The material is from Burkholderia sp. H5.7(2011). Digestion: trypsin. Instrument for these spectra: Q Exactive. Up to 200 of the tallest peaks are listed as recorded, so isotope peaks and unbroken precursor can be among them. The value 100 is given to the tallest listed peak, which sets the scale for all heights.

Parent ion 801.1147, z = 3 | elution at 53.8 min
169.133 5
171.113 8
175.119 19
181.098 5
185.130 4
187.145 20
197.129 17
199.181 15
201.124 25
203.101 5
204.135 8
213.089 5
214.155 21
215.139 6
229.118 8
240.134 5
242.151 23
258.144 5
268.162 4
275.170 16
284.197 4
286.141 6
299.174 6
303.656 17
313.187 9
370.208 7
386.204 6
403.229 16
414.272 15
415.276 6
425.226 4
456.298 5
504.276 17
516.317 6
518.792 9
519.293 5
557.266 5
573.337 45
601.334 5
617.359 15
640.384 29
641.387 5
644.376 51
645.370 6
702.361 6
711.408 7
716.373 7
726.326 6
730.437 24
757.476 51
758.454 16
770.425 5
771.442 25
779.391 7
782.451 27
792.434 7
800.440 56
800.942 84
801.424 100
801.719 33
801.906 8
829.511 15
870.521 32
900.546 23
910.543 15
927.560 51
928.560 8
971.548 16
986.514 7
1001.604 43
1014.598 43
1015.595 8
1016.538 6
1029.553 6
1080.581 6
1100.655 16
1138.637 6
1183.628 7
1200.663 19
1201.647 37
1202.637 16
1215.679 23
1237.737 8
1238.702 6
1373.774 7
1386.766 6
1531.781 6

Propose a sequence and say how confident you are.
LGVKPEFVTTEWSGIIAGLQAGK, probability 99%

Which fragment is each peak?
y10 = 927.560, y7 = 644.376, y6 = 573.337, y11 = 1014.598, b11 = 1201.647, b8 = 870.521, b7 = 771.442, internal-IAG = 242.151, y12 = 1200.663, b9 = 971.548, y4 = 403.229, y3 = 275.170, y10-NH3 = 910.543, internal-LQA = 313.187, y2 = 204.135, b2 = 171.113, y10 isotope = 928.560, y11 isotope = 1015.595, internal-AGLQ = 370.208, b11-H2O = 1183.628, internal-GLQ = 299.174, y5 = 516.317, y4-NH3 = 386.204, b14 = 1531.781, y3-NH3 = 258.144, b11++ = 601.334, internal-GII = 284.197

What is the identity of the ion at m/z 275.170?
That's y3 at m/z 275.170, in other words the last 3 residues (AGK), charge 1+.